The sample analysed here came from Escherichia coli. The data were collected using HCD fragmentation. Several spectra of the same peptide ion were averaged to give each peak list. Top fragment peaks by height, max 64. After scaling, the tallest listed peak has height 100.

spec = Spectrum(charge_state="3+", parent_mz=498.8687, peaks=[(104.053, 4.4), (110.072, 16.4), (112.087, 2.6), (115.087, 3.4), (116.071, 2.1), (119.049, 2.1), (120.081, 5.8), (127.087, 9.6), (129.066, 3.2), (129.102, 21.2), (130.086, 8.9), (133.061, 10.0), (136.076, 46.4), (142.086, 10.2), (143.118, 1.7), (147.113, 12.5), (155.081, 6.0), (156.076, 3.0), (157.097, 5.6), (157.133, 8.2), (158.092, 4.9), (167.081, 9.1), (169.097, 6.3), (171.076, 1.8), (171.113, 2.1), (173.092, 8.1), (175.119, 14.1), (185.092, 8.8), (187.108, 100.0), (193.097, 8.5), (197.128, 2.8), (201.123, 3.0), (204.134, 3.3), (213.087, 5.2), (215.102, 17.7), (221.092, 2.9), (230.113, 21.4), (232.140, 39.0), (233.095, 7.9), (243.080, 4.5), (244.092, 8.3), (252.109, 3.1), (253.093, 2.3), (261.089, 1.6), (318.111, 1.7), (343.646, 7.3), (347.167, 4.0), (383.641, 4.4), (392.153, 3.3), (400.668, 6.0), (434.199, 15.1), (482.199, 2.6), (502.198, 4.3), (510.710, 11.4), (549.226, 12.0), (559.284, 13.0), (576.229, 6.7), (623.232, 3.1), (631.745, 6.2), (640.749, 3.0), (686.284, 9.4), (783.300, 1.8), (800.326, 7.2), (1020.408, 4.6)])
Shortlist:
1) DVEMGYNHDSN[+0.9840]GR [0.99]
Calculated monoisotopic mass: 1493.5841 Da | Protein match: Phospholipase A1 (pldA, P0A921) | Protein's organism: Escherichia coli
Interpreted peaks: {"imm M": 104.053, "imm H": 110.072, "imm R-NH3": 112.087, "imm Y": 136.076, "y1-NH3": 158.092, "y1": 175.119, "a2": 187.108, "internal GY-CO": 193.097, "b2": 215.102, "internal GY": 221.092, "y2": 232.140, "internal EM-CO": 233.095, "internal EM-H2O": 243.080, "internal NH": 252.109, "internal HD": 253.093, "internal EM": 261.089, "internal EMG": 318.111, "y6^2+": 343.646, "y3": 347.167, "y7-NH3^2+": 392.153, "y7^2+": 400.668, "y4": 434.199, "y8^2+": 482.199, "y9-NH3^2+": 502.198, "y9^2+": 510.710, "y5": 549.226, "y10^2+": 576.229, "b11-H2O^2+": 623.232, "y11-H2O^2+": 631.745, "y11^2+": 640.749, "y6": 686.284, "y7-NH3": 783.300, "y7": 800.326, "y9": 1020.408}